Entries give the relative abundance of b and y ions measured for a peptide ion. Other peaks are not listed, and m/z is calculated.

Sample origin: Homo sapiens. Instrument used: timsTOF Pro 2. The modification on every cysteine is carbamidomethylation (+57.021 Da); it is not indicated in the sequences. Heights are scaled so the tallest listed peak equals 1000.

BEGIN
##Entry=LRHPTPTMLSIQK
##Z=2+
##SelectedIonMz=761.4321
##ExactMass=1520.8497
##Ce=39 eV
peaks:
388.255;1000 = y3
475.287;543 = y4
588.372;286 = y5
917.512;325 = y8
1115.613;466 = y10
1247.693;364 = b11
END

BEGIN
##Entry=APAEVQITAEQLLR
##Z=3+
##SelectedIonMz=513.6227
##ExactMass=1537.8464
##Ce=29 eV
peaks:
369.177;602 = b4
401.287;591 = y3
468.245;709 = b5
596.304;866 = b6
650.367;210 = y11^2
658.388;500 = y5
709.388;1000 = b7
729.425;591 = y6
830.473;479 = y7
END

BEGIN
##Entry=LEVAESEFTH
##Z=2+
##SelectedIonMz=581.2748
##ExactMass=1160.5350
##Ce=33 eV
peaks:
243.134;818 = b2
404.193;625 = y3
413.239;332 = b4
533.235;481 = y4
620.267;722 = y5
749.310;1000 = y6
820.347;866 = y7
919.416;968 = y8
1048.458;599 = y9
END

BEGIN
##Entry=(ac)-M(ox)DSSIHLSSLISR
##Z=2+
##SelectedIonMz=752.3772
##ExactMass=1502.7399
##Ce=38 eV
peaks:
392.112;660 = b3
662.383;764 = y6
729.287;465 = b6
775.467;1000 = y7
842.371;403 = b7
912.526;979 = y8
1025.610;611 = y9
1112.642;847 = y10
1199.674;264 = y11
1314.701;681 = y12
END

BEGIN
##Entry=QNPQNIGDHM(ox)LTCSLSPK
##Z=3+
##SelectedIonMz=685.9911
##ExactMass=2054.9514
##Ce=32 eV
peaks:
502.731;809 = b9^2
526.759;841 = y9^2
595.289;883 = y10^2
681.313;706 = y12^2
683.314;103 = b12^2
691.344;883 = y6
695.347;304 = b6
737.855;645 = y13^2
794.877;706 = y14^2
858.906;351 = y15^2
905.476;313 = y8
907.432;1000 = y16^2
964.454;603 = y17^2
1052.511;238 = y9
END

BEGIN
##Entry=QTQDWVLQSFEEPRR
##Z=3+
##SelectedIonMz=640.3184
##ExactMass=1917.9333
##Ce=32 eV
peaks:
428.273;407 = y3
460.733;176 = y7^2
524.762;1000 = y8^2
557.315;317 = y4
581.304;565 = y9^2
630.838;683 = y10^2
723.878;759 = y11^2
781.392;586 = y12^2
833.426;272 = y6
845.421;500 = y13^2
895.945;352 = y14^2
920.458;303 = y7
END

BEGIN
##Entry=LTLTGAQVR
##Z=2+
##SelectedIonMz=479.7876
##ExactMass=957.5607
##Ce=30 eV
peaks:
274.187;438 = y2
402.246;67 = y3
429.271;286 = b4
530.305;68 = y5
557.329;63 = b6
685.388;1000 = b7
784.456;124 = b8
845.484;191 = y8
END

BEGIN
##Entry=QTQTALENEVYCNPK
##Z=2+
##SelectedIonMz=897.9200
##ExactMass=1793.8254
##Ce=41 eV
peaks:
459.220;667 = b4
518.239;723 = y4
530.257;623 = b5
643.341;308 = b6
681.302;773 = y5
772.384;742 = b7
780.371;1000 = y6
909.413;742 = y7
1023.456;547 = y8
1152.499;138 = y9
1265.583;686 = y10
1437.668;497 = y12
END

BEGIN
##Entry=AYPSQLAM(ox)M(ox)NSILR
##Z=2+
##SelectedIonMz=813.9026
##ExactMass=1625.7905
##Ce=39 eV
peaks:
288.203;848 = y2
401.287;1000 = y3
419.193;817 = b4
547.251;360 = b5
602.362;799 = y5
660.335;756 = b6
731.372;579 = b7
749.397;530 = y6
878.408;408 = b8
896.433;774 = y7
967.470;488 = y8
1080.554;213 = y9
END